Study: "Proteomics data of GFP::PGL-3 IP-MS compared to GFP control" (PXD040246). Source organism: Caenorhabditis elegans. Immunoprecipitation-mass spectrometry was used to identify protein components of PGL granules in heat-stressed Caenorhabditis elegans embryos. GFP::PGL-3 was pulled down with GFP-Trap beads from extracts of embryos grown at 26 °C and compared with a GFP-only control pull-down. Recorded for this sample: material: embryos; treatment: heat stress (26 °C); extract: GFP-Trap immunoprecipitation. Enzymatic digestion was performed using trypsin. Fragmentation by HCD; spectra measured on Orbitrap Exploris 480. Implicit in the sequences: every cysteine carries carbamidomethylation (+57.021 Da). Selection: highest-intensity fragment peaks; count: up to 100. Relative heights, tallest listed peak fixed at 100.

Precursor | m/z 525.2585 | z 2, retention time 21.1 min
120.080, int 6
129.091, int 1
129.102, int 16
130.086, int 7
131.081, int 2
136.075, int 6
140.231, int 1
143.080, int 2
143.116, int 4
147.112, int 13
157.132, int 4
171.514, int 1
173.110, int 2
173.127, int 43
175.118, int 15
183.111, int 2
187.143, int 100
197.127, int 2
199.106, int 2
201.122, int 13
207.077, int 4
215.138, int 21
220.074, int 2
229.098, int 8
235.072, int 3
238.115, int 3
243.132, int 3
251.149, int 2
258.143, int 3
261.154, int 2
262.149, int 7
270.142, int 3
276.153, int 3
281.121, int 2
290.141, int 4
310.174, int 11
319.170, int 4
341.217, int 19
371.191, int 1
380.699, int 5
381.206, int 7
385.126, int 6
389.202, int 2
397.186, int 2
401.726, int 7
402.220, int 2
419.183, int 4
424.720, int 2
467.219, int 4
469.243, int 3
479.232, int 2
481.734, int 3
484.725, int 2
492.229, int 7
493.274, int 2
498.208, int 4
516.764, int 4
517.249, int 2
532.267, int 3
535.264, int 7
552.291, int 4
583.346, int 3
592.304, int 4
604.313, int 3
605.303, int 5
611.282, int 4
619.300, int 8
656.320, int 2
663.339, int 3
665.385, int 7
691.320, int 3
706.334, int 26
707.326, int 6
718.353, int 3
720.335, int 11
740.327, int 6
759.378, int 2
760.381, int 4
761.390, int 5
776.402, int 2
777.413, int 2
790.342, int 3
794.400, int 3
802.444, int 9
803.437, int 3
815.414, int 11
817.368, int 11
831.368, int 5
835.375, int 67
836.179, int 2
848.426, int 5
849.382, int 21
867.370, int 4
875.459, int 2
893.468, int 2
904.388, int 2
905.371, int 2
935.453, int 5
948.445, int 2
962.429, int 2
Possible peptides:
#1 TIESSIEDR [80%]
#2 SLEDISEEK [15%]
Precursor neutral mass: 1048.502 Da
Fragment matches for the first candidate:
y1 175.12
a2 187.14
b2-H2O 197.13
b2 215.14
y2 290.14
y3 419.18
y4 532.27
y5 619.30
y6 706.33
b7 760.38
y7-H2O 817.37
y7 835.38
y8 948.45